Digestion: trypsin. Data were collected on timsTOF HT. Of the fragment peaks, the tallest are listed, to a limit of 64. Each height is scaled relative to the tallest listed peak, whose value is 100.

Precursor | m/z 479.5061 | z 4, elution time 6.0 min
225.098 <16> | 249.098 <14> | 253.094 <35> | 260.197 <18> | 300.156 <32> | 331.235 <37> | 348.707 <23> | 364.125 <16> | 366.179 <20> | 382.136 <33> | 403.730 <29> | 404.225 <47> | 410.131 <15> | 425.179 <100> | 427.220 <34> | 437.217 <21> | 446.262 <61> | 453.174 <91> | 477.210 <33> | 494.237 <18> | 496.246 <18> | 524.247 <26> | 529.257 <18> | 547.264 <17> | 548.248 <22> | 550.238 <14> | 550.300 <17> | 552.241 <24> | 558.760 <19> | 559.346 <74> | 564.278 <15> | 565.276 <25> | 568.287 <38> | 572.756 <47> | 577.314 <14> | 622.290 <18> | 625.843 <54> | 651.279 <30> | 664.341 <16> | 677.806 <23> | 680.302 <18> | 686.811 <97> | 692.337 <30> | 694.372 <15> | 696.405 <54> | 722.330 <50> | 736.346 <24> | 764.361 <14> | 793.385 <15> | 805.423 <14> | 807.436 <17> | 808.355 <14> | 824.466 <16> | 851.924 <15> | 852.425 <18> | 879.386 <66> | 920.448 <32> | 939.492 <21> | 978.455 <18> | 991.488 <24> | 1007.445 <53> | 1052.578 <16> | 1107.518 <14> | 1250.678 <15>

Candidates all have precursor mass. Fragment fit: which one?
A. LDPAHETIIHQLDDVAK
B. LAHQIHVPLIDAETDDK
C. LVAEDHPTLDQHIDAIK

C, namely LVAEDHPTLDQHIDAIK. Series b and y, matched ions: 2 for A, 0 for B and 15 for C.

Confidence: 0.99
Peak identities: 260.197 [y2+], 300.156 [int VAE], 331.235 [y3+], 348.707 [y6++], 364.125 [int EDH-H2O], 366.179 [int HID], 382.136 [int EDH], 403.730 [y7-H2O++], 404.225 [y7-NH3++], 427.220 [int PTLD], 437.217 [int HIDA], 446.262 [y4+], 453.174 [int AEDH], 494.237 [int LDQH], 559.346 [y5+], 568.287 [y15+++], 577.314 [y10++], 625.843 [y11++], 692.337 [int PTLDQH], 694.372 [y12++], 696.405 [y6+], 807.436 [y7-NH3+], 824.466 [y7+], 851.924 [y15++], 852.425 [y15++ isotope], 939.492 [y8+], 1052.578 [y9+], 1250.678 [y11+]